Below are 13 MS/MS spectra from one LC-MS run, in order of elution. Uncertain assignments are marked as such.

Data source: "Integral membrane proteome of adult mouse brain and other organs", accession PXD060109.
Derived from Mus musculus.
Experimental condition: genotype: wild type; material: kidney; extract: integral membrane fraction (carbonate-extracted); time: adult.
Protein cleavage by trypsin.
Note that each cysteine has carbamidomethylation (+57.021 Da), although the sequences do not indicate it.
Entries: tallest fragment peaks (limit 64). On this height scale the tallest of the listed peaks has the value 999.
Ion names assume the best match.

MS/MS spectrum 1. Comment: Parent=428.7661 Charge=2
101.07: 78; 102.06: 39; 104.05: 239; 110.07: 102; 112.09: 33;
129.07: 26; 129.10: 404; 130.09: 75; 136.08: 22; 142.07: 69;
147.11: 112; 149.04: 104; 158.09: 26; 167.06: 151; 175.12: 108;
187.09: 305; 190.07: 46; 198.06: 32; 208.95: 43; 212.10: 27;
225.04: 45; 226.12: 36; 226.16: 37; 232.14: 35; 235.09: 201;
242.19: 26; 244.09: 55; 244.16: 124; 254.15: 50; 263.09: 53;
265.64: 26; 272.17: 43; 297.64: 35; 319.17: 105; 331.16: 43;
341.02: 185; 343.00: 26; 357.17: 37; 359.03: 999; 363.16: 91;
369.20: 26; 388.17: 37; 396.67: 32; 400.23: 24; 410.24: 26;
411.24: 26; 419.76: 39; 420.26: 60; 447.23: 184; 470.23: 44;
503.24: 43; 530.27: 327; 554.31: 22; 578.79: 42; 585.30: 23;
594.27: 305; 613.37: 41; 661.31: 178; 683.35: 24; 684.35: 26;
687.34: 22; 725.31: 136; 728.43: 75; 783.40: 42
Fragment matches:
* 147.11 = y1 +K
* 244.16 = y2 +P
* 728.43 = y6
* 242.19 = b2 +KL
* 613.37 = b5 +NEK
* 129.10 = y1-H2O
* 130.09 = y1-NH3
* 226.16 = y2-H2O
* 419.76 = parent-H2O++
* 420.26 = parent-NH3++
* 102.06 = immonium E
Suggested sequence: KLNEKPK 75% / KKLENPK 10%

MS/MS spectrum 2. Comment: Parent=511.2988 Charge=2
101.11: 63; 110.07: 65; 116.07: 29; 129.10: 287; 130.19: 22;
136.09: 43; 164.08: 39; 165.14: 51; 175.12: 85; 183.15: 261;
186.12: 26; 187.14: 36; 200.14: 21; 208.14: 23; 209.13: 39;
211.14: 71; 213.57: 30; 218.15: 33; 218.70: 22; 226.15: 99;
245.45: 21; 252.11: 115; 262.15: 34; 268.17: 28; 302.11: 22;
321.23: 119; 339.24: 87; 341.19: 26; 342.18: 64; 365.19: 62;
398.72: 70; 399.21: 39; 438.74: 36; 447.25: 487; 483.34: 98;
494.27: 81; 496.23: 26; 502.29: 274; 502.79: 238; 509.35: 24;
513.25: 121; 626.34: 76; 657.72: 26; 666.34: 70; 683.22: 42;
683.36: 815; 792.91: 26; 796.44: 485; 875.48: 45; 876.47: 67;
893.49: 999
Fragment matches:
* 175.12 = y1 +R
* 262.15 = y2 +S
* 399.21 = y3 +H
* 513.25 = y4 +N
* 626.34 = y5 +L
* 683.36 = y6 +G
* 342.18 = y6++
* 796.44 = y7 +I
* 398.72 = y7++
* 893.49 = y8 +P
* 447.25 = y8++
* 226.15 = b2 +KP
* 339.24 = b3 +I
* 509.35 = b5 +GL
* 496.23 = y4-NH3
* 666.34 = y6-NH3
* 875.48 = y8-H2O
* 876.47 = y8-NH3
* 438.74 = y8-NH3++
* 208.14 = b2-H2O
* 209.13 = b2-NH3
* 321.23 = b3-H2O
* 101.11 = a1
* 502.29 = parent-H2O++
* 502.79 = parent-NH3++
* 183.15 = PI-CO internal
* 211.14 = PI internal
* 252.11 = NH internal
* 268.17 = PIG internal
* 365.19 = LNH internal
* 110.07 = immonium H
Suggested sequence: KPIGLNHSR 99%
Mods: none
Chemical formula: C44H76N16O12
Precursor mass error: +0.2 ppm
Bond coverage: 8 of 8
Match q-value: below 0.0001
Source protein: Cytochrome P450 7B1 (Cyp7b1, Q60991)
Residues: 476-484

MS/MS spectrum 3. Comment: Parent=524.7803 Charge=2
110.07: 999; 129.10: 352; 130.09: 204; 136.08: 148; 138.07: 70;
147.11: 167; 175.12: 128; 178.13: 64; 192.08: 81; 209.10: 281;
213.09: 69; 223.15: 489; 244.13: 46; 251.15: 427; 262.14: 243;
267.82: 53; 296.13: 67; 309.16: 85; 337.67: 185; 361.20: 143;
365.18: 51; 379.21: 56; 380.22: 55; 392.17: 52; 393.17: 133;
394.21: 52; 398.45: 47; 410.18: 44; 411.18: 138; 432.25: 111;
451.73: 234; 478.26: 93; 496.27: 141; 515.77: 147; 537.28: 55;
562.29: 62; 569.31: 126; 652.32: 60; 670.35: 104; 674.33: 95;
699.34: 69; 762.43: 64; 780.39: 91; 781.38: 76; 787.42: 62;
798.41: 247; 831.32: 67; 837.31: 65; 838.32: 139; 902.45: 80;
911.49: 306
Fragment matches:
* 147.11 = y1 +K
* 262.14 = y2 +D
* 432.25 = y4 +GI
* 569.31 = y5 +H
* 670.35 = y6 +T
* 798.41 = y7 +Q
* 911.49 = y8 +L
* 251.15 = b2 +HL
* 379.21 = b3 +Q
* 309.16 = b5++ +TH
* 674.33 = b6 +G
* 337.67 = b6++
* 787.42 = b7 +I
* 394.21 = b7++
* 902.45 = b8 +D
* 451.73 = b8++
* 129.10 = y1-H2O
* 130.09 = y1-NH3
* 244.13 = y2-H2O
* 780.39 = y7-H2O
* 781.38 = y7-NH3
* 361.20 = b3-H2O
* 223.15 = a2
* 515.77 = parent-H2O++
* 296.13 = THG internal
* 110.07 = immonium H
Suggested sequence: HLQTHGIDK 99%
Mods: none
Chemical formula: C45H73N15O14
Precursor mass error: -0.1 ppm
Bond coverage: 8 of 8
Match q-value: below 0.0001
Source protein: Calmodulin-like protein 4 (Calml4, Q91WQ9)
Residues: 52-60

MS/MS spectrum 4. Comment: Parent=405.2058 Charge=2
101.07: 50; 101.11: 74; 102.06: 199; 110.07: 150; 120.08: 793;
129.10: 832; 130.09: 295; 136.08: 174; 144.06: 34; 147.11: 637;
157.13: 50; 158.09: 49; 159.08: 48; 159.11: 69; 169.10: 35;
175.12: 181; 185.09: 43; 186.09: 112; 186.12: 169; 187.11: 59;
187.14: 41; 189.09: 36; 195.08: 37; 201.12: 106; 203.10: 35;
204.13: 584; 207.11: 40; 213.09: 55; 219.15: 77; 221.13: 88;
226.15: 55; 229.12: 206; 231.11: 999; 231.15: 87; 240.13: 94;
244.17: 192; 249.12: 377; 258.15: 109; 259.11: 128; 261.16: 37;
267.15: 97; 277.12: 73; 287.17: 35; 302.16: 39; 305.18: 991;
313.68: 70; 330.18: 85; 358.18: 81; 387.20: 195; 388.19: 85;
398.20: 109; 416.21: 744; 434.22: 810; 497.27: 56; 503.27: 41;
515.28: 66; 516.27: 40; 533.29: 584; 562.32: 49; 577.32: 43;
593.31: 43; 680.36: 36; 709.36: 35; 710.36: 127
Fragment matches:
* 147.11 = y1 +K
* 204.13 = y2 +G
* 305.18 = y3 +T
* 434.22 = y4 +E
* 533.29 = y5 +V
* 267.15 = y5++
* 680.36 = y6 +F
* 277.12 = b2 +EF
* 129.10 = y1-H2O
* 130.09 = y1-NH3
* 186.12 = y2-H2O
* 187.11 = y2-NH3
* 287.17 = y3-H2O
* 416.21 = y4-H2O
* 515.28 = y5-H2O
* 516.27 = y5-NH3
* 258.15 = y5-H2O++
* 259.11 = b2-H2O
* 358.18 = b3-H2O
* 102.06 = a1
* 249.12 = a2
* 159.08 = TG internal
* 201.12 = VE-CO internal
* 229.12 = VE internal
* 101.11 = immonium K
* 120.08 = immonium F
Suggested sequence: EFVETGK 99%
Mods: none
Chemical formula: C36H56N8O13
Precursor mass error: +0.4 ppm
Bond coverage: 6 of 6
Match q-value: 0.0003

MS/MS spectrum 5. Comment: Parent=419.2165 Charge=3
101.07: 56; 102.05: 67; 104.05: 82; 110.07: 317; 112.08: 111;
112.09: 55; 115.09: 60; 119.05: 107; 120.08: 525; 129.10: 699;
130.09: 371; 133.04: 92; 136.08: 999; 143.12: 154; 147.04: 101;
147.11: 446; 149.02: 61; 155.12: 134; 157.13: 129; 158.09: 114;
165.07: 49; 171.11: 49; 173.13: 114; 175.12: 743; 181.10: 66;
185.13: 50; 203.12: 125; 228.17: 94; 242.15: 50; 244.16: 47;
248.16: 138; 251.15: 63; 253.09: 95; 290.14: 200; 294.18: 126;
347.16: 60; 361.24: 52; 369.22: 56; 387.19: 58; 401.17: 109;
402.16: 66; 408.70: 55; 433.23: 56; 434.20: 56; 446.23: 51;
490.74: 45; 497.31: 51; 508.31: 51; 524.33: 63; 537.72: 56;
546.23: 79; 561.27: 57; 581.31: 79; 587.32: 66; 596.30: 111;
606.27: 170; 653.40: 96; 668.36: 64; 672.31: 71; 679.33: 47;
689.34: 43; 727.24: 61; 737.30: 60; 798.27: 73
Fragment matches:
* 147.11 = y1 +K
* 248.16 = y2 +T
* 361.24 = y3 +I
* 508.31 = y4 +F
* 129.10 = y1-H2O
* 130.09 = y1-NH3
* 434.20 = y7-NH3++
* 120.08 = immonium F
* 133.04 = immonium C(cam)
Suggested sequence: DKKDCTFITK 90%
Mods: only the fixed ones
Chemical formula: C54H90N14O18S
Precursor mass error: -0.1 ppm
Bond coverage: 4 of 9
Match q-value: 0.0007
Source protein: Dipeptidyl peptidase 4 (Dpp4, P28843)
Residues: 384-393

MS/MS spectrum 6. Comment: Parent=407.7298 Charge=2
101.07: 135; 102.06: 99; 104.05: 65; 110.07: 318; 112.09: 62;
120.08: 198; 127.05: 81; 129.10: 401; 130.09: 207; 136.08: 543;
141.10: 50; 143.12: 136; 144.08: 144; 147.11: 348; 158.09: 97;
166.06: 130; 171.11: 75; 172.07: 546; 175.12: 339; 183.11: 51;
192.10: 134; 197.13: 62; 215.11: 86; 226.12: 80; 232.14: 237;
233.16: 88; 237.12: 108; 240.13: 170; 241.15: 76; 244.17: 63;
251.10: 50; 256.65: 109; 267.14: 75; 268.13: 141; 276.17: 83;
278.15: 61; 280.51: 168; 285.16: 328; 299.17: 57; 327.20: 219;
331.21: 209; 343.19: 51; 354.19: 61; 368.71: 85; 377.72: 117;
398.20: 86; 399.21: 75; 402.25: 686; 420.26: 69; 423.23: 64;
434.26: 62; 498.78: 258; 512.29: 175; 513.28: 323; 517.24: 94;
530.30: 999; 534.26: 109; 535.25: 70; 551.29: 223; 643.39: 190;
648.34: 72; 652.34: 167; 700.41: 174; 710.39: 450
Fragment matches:
* 175.12 = y1 +R
* 232.14 = y2 +G
* 331.21 = y3 +V
* 402.25 = y4 +A
* 530.30 = y5 +Q
* 643.39 = y6 +L
* 700.41 = y7 +G
* 172.07 = b2 +NG
* 285.16 = b3 +L
* 158.09 = y1-NH3
* 215.11 = y2-NH3
* 513.28 = y5-NH3
* 267.14 = b3-H2O
* 268.13 = b3-NH3
* 144.08 = a2
* 143.12 = GL-CO internal
* 171.11 = GL internal
* 299.17 = GLQ internal
* 101.07 = immonium Q
* 112.09 = immonium R-NH3
Suggested sequence: NGLQAVGR 99%
Mods: none
Chemical formula: C33H59N13O11
Precursor mass error: -0.8 ppm
Bond coverage: 7 of 7
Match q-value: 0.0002
Source protein: Major facilitator superfamily domain containing 4B5 (Mfsd4b5, E9PYY6)
Residues: 24-31

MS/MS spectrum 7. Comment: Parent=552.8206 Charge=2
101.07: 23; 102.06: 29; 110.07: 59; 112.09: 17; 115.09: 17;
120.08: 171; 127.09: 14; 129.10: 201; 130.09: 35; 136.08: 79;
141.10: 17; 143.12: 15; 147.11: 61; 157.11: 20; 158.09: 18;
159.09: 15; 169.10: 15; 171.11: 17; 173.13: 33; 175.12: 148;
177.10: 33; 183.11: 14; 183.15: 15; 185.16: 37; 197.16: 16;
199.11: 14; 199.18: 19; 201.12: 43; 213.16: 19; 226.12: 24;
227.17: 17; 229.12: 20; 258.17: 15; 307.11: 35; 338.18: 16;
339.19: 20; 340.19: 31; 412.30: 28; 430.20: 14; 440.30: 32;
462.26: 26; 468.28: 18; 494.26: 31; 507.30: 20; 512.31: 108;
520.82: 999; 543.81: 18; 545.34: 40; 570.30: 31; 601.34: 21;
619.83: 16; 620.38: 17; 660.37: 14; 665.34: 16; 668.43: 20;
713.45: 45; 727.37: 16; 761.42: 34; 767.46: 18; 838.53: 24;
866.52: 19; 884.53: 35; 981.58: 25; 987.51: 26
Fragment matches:
* 175.12 = y1 +R
* 665.34 = y5
* 440.30 = b4
* 157.11 = y1-H2O
* 158.09 = y1-NH3
* 601.34 = y5-CH4SO
* 884.53 = y8-CH4SO
* 767.46 = b7-CH4SO
* 412.30 = a4
* 520.82 = parent-CH4SO++
* 543.81 = parent-H2O++
* 112.09 = immonium R-NH3
* 120.08 = immonium F
Suggested sequence: RALVPM[Oxidation]FVR 90%
Mods: oxidation on M6
Chemical formula: C50H85N15O11S
Precursor mass error: -0.7 ppm
Bond coverage: 2 of 8
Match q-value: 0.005
Source protein: NADPH--cytochrome P450 reductase (Por, P37040)
Residues: 506-514

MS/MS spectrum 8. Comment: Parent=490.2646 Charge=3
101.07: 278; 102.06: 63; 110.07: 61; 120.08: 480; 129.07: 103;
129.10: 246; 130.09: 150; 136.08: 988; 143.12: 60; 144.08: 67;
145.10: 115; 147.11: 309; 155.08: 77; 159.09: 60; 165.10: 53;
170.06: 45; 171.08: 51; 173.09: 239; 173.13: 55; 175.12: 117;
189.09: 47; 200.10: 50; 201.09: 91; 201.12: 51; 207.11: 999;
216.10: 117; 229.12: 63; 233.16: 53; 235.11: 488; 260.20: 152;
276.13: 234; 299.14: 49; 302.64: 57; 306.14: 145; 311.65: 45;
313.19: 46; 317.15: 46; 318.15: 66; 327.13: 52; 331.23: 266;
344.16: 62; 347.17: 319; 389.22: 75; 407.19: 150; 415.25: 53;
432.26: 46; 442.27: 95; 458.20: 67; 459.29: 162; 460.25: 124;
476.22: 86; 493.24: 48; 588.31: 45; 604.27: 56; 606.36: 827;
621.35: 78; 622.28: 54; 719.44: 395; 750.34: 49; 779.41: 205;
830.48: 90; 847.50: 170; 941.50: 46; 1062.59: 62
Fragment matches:
* 147.11 = y1 +K
* 260.20 = y2 +I
* 331.23 = y3 +A
* 459.29 = y4 +Q
* 606.36 = y5 +F
* 719.44 = y6 +I
* 847.50 = y7 +Q
* 1062.59 = y9 +SQ
* 235.11 = b2 +AY
* 306.14 = b3 +A
* 407.19 = b4 +T
* 622.28 = b6 +SQ
* 750.34 = b7 +Q
* 129.10 = y1-H2O
* 130.09 = y1-NH3
* 442.27 = y4-NH3
* 830.48 = y7-NH3
* 476.22 = b5-H2O
* 604.27 = b6-H2O
* 207.11 = a2
* 145.10 = AT-CO internal
* 155.08 = AT-H2O internal
* 171.08 = TS-H2O internal
* 173.09 = AT internal
* 189.09 = TS internal
* 200.10 = QA internal
* 216.10 = SQ internal
* 276.13 = FQ internal
* 313.19 = QAI internal
* 344.16 = SQQ internal
* 347.17 = FQA internal
* 389.22 = QIF internal
* 460.25 = IFQA internal
* 101.07 = immonium Q
* 120.08 = immonium F
* 136.08 = immonium Y
Suggested sequence: AYATSQQIFQAIK 99%
Mods: none
Chemical formula: C67H105N17O20
Precursor mass error: -0.1 ppm
Bond coverage: 10 of 12
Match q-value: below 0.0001
Source protein: MICOS complex subunit Mic27 (Apool, Q78IK4)
Residues: 168-180

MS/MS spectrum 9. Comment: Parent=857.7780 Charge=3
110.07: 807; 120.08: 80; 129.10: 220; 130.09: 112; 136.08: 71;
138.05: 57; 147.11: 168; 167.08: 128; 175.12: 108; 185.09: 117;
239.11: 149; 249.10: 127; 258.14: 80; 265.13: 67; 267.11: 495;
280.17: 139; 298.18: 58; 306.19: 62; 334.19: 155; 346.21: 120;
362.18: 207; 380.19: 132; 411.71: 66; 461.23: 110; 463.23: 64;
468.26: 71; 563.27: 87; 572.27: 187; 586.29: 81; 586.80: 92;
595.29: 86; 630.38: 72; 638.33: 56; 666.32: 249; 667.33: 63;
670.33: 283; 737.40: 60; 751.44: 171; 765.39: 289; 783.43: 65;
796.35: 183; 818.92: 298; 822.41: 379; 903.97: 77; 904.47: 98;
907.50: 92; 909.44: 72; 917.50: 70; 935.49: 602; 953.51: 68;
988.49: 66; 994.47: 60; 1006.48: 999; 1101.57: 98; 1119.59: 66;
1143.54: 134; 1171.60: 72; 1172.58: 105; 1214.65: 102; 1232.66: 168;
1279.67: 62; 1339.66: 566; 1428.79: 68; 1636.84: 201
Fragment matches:
* 147.11 = y1 +K
* 346.21 = y3 +AQ
* 461.23 = y4 +D
* 796.35 = y7 +GYD
* 1006.48 = y9 +PI
* 1143.54 = y10 +H
* 572.27 = y10++
* 1339.66 = y12 +PV
* 670.33 = y12++
* 1636.84 = y15 +PSI
* 818.92 = y15++
* 903.97 = y17++ +GL
* 953.51 = y18++ +V
* 267.11 = b2 +HE
* 380.19 = b3 +L
* 595.29 = b5 +TN
* 666.32 = b6 +A
* 765.39 = b7 +V
* 822.41 = b8 +G
* 411.71 = b8++
* 935.49 = b9 +L
* 1232.66 = b12 +PSI
* 1428.79 = b14 +PV
* 783.43 = b15++ +H
* 129.10 = y1-H2O
* 130.09 = y1-NH3
* 258.14 = y2-NH3
* 563.27 = y10-H2O++
* 249.10 = b2-H2O
* 362.18 = b3-H2O
* 463.23 = b4-H2O
* 1101.57 = b11-H2O
* 1214.65 = b12-H2O
* 239.11 = a2
* 907.50 = a9
* 167.08 = PS-H2O internal
* 185.09 = PS internal
* 280.17 = LPS-H2O internal
* 298.18 = LPS internal
* 334.19 = PVH internal
* 110.07 = immonium H
* 136.08 = immonium Y
* 904.47 = y17++ isotope
Suggested sequence: HELTNAVGLPSIPVHPIGYDDAQK 99%
Mods: none
Chemical formula: C115H179N31O36
Precursor mass error: -0.3 ppm
Bond coverage: 14 of 23
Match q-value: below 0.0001
Source protein: Glutamate carboxypeptidase 2 (Folh1, O35409)
Residues: 283-306

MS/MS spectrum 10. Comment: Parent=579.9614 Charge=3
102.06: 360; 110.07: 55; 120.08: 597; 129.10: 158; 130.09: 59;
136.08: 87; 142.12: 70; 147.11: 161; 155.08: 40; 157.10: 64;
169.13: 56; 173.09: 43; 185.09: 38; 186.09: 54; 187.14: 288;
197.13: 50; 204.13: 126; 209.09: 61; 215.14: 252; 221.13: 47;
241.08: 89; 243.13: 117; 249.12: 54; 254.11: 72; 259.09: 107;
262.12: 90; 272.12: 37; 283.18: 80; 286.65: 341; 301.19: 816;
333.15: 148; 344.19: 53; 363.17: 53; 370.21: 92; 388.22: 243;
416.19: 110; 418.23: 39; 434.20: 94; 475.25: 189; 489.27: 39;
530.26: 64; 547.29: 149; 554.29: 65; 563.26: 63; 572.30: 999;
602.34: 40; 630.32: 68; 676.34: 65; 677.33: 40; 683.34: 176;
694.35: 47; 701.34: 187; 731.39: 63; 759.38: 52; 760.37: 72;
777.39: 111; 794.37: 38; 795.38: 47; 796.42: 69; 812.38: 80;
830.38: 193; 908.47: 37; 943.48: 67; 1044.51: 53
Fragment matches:
* 147.11 = y1 +K
* 204.13 = y2 +G
* 301.19 = y3 +P
* 388.22 = y4 +S
* 475.25 = y5 +S
* 572.30 = y6 +P
* 286.65 = y6++
* 701.34 = y7 +E
* 830.38 = y8 +E
* 943.48 = y9 +L
* 1044.51 = y10 +T
* 215.14 = b2 +LT
* 547.29 = b5 +FNA
* 694.35 = b6 +F
* 129.10 = y1-H2O
* 130.09 = y1-NH3
* 283.18 = y3-H2O
* 370.21 = y4-H2O
* 554.29 = y6-H2O
* 683.34 = y7-H2O
* 812.38 = y8-H2O
* 197.13 = b2-H2O
* 344.19 = b3-H2O
* 530.26 = b5-NH3
* 676.34 = b6-H2O
* 677.33 = b6-NH3
* 777.39 = b7-H2O
* 187.14 = a2
* 155.08 = PG internal
* 157.10 = PS-CO internal
* 185.09 = PS internal
* 186.09 = NA internal
* 221.13 = TF-CO internal
* 241.08 = EE-H2O internal
* 243.13 = LE internal
* 249.12 = TF internal
* 254.11 = PSS-H2O internal
* 259.09 = EE internal
* 262.12 = FN internal
* 272.12 = PSS internal
* 333.15 = FNA internal
* 363.17 = TFN internal
* 434.20 = TFNA internal
* 102.06 = immonium E
* 120.08 = immonium F
Suggested sequence: LTFNAFTLEEPSSPGK 99%
Mods: none
Chemical formula: C79H120N18O26
Precursor mass error: +0.1 ppm
Bond coverage: 12 of 15
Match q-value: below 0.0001
Source protein: Cubilin (Cubn, Q9JLB4)
Residues: 3199-3214

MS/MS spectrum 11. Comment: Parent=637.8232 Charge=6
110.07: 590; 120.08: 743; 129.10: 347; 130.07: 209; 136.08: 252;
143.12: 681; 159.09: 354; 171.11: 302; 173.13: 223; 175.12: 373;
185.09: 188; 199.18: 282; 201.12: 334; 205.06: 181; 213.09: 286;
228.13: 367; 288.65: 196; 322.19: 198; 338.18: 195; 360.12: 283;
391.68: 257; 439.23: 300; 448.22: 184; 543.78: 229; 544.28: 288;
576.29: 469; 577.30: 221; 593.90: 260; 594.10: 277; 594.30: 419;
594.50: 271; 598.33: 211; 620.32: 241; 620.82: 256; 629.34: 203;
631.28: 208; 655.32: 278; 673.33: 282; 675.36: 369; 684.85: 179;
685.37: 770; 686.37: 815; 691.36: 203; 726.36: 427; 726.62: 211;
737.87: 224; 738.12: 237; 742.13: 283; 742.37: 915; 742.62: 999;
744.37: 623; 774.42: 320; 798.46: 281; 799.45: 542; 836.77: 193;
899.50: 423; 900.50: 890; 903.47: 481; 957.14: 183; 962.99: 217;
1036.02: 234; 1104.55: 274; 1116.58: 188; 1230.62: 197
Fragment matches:
* 175.12 = y1 +R
* 338.18 = y2 +Y
* 439.23 = y3 +T
* 576.29 = y4 +H
* 288.65 = y4++
* 675.36 = y5 +V
* 774.42 = y6 +V
* 903.47 = y7 +E
* 1116.58 = y9 +NV
* 1230.62 = y10 +N
* 1036.02 = y17++
* 201.12 = b2 +IS
* 673.33 = b6
* 744.37 = b7 +A
* 655.32 = b6-H2O
* 173.13 = a2
* 360.12 = PDM[Oxidation] internal
* 110.07 = immonium H
* 120.08 = immonium F
* 136.08 = immonium Y
* 159.09 = immonium W
Suggested sequence: ISGWTQALPDM[Oxidation]VVSHLFGKEEIHNNVEVVHTYR 90%
Mods: oxidation on M11
Chemical formula: C171H261N47O51S
Precursor mass error: -1.0 ppm
Bond coverage: 13 of 32
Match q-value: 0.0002
Source protein: Protein NDRG1 (Ndrg1, Q62433)
Residues: 180-212
Likely interfering peptide: GLGM[Oxidation]TLSYLFR [z=2] - b2 171.11, b3 228.13, y2 322.19, y4 598.33, y5 685.37, y6 798.46, y7 899.50

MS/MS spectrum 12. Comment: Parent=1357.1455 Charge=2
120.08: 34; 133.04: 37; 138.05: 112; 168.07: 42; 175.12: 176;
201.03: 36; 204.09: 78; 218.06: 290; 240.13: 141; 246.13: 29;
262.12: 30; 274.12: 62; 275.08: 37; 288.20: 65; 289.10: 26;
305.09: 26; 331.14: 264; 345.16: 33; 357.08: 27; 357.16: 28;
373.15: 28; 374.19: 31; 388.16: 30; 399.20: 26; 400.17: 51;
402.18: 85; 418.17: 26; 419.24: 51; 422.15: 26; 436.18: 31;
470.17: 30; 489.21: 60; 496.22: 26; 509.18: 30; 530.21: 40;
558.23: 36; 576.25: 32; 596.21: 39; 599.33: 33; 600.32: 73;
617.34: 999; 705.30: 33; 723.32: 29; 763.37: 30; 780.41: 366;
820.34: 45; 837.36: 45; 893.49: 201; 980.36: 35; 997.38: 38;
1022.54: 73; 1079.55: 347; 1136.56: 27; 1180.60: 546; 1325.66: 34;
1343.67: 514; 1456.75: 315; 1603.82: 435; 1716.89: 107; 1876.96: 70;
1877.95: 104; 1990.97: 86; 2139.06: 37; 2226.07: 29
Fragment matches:
* 175.12 = y1 +R
* 288.20 = y2 +I
* 419.24 = y3 +M
* 617.34 = y5 +PT
* 780.41 = y6 +Y
* 893.49 = y7 +L
* 1022.54 = y8 +E
* 1079.55 = y9 +G
* 1180.60 = y10 +T
* 1343.67 = y11 +Y
* 1456.75 = y12 +L
* 1603.82 = y13 +F
* 1716.89 = y14 +I
* 1990.97 = y16 +NC
* 218.06 = b2 +GC
* 331.14 = b3 +L
* 402.18 = b4 +A
* 489.21 = b5 +S
* 576.25 = b6 +S
* 723.32 = b7 +F
* 837.36 = b8 +N
* 997.38 = b9 +C
* 599.33 = y5-H2O
* 600.32 = y5-NH3
* 763.37 = y6-NH3
* 1325.66 = y11-H2O
* 558.23 = b6-H2O
* 705.30 = b7-H2O
* 820.34 = b8-NH3
* 980.36 = b9-NH3
* 374.19 = a4
* 246.13 = CL-CO internal
* 262.12 = FN internal
* 274.12 = CL internal
* 275.08 = NC internal
* 345.16 = CLA internal
* 388.16 = NCI internal
* 422.15 = FNC internal
* 436.18 = SSFN internal
* 509.18 = SFNC internal
* 120.08 = immonium F
* 133.04 = immonium C(cam)
Suggested sequence: GCLASSFNCIFLYTGELYPTMIR 99%
Mods: only the fixed ones
Chemical formula: C122H185N29O35S3
Precursor mass error: +0.5 ppm
Bond coverage: 20 of 22
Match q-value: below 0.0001
Source protein: Solute carrier family 22 member 6 (Slc22a6, Q8VC69)
Residues: 426-448

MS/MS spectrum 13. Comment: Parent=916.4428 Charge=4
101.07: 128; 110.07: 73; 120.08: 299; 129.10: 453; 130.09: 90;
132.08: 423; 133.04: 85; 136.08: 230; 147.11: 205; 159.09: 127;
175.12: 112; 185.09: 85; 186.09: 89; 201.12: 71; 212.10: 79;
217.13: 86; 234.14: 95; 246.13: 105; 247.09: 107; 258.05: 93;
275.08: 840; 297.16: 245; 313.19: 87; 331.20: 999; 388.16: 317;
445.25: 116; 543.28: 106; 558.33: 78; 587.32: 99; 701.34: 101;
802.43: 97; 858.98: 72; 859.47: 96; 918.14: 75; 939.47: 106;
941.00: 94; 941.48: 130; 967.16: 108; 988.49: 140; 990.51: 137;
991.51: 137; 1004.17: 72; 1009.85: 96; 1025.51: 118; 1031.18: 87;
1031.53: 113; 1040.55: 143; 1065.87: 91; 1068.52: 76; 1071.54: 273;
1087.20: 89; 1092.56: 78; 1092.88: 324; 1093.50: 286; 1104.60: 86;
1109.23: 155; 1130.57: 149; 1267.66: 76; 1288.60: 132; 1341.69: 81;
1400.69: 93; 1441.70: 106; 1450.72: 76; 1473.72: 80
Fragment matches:
* 147.11 = y1 +K
* 234.14 = y2 +S
* 331.20 = y3 +P
* 543.28 = y5 +PD
* 990.51 = y17++
* 275.08 = b2 +NC
* 388.16 = b3 +I
* 129.10 = y1-H2O
* 130.09 = y1-NH3
* 313.19 = y3-H2O
* 258.05 = b2-NH3
* 247.09 = a2
* 101.07 = immonium Q
* 120.08 = immonium F
* 133.04 = immonium C(cam)
Suggested sequence: NCIGQQFAM[Oxidation]NEM[Oxidation]KVVTALCLLRFEFSPDPSK 90%
Mods: oxidation on M9 and oxidation on M12
Chemical formula: C159H252N42O49S4
Precursor mass error: +0.5 ppm
Bond coverage: 7 of 30
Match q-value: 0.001
Source protein: Cytochrome P450 4B1 (Cyp4b1, Q64462)
Residues: 452-482